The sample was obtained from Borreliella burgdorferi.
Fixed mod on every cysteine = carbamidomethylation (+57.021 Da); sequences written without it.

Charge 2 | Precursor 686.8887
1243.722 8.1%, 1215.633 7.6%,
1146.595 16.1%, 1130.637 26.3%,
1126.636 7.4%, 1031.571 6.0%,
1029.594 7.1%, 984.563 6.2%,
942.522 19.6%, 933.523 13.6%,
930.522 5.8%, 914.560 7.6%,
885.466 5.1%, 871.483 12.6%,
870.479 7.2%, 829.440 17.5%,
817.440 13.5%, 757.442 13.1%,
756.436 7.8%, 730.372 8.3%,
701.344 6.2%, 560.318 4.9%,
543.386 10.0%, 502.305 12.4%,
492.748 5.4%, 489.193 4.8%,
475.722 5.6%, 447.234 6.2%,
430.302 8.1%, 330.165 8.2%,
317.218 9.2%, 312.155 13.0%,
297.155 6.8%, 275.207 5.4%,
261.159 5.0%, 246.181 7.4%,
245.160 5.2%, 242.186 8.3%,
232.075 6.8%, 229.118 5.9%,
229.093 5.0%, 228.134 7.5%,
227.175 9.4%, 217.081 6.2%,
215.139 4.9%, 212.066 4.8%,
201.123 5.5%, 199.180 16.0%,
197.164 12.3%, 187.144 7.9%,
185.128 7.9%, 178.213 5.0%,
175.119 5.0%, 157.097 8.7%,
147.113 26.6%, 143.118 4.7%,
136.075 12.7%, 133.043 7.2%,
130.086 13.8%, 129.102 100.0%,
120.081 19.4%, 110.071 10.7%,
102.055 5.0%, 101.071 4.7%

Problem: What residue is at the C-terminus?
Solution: Asparagine (N).

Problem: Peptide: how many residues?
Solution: It has 12 residues.

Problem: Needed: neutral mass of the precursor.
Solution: Multiplying (m/z − 1.00728) by 2 gives a neutral mass of 1371.763 Da.

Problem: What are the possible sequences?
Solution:
1. KNSILISN[+0.9840]QIKN (fairly high)

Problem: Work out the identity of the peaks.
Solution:
  101.071 immonium Q
  261.159 y2
  312.155 b3-H2O
  330.165 b3
  502.305 y4
  756.436 b7
  817.440 y7
  871.483 b8
  930.522 y8
  1130.637 y10

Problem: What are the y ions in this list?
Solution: y2, y4, y7, y8 and y10.

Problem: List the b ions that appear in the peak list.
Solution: b3, b7 and b8.